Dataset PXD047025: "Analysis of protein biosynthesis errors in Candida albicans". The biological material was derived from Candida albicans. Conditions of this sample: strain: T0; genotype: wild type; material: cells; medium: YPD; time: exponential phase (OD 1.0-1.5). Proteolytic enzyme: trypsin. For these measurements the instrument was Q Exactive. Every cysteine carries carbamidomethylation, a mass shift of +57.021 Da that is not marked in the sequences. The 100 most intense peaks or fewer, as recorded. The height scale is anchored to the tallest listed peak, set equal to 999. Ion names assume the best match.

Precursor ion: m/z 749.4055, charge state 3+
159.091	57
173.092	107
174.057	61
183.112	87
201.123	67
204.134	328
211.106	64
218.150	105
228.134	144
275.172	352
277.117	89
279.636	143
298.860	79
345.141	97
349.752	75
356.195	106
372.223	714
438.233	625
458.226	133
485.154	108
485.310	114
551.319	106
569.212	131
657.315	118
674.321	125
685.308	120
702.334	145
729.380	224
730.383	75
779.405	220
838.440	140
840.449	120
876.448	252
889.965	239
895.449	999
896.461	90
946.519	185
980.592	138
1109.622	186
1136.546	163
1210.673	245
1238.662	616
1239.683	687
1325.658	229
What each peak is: y2 +GK (204.134), y3 +A (275.172), y4 +Y (438.233), y5 +I (551.319), y8 +SEA (838.440), y9 +G (895.449), b2 +LN (228.134), b3 +Q (356.195), b8 (980.592), b9 +E (1109.622), b10 +E (1238.662), b2-NH3 (211.106), a10 (1210.673), internal-GSEA (345.141)
What it could be:
1. LNQILRIEEELGSEAIYAGK, 0.99
Modifications: none; Explained intensity: 45%; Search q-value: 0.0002; Protein match: Enolase 1 (ENO1, P30575)